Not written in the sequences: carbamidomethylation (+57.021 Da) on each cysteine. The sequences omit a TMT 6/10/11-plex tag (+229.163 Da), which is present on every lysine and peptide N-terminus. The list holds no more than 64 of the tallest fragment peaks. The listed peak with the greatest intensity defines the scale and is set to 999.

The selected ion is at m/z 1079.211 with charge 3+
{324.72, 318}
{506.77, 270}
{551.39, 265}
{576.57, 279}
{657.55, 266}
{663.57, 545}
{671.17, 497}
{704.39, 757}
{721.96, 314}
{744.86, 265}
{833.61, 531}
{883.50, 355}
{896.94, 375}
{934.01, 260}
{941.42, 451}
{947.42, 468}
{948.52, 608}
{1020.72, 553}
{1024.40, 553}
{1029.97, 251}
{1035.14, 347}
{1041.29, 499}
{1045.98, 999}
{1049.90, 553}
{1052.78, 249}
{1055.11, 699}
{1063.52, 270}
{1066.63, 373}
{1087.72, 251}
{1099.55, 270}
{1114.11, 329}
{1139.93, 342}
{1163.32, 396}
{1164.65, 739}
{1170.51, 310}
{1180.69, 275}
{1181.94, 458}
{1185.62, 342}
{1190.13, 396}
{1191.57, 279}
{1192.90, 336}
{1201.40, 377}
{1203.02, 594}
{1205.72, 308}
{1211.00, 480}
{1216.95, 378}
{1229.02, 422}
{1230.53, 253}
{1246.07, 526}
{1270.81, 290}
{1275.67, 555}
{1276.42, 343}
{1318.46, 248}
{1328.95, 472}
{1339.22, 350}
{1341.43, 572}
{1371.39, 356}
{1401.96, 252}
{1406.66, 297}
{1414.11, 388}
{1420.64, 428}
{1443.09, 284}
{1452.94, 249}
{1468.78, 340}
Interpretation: SLEPCDNTPIIDNIT[Phospho]PVVDGISAEK - 0.60; alternatively SLEPCDNT[Phospho]PIIDNITPVVDGISAEK - 0.30
Measured neutral mass: 3234.611 Da
Annotation, assuming the first:
948.52: y7
663.57: y4
833.61: y6
1211.00: y20++
1181.94: b20-H3PO4++
1339.22: y22++
576.57: y3
1230.53: b20++
1452.94: b11-NH3

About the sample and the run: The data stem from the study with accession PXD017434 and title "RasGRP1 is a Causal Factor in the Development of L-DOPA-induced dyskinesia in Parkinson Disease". organism=Mus musculus. Sample conditions: material: striatum; treatment: L-DOPA; extract: phosphopeptide enrichment (Fe-NTA). Digestion of the proteins employed trypsin. MS2 spectra: CID, acquired on Orbitrap Fusion. MS2 resolution: low (0.5 m/z tolerance).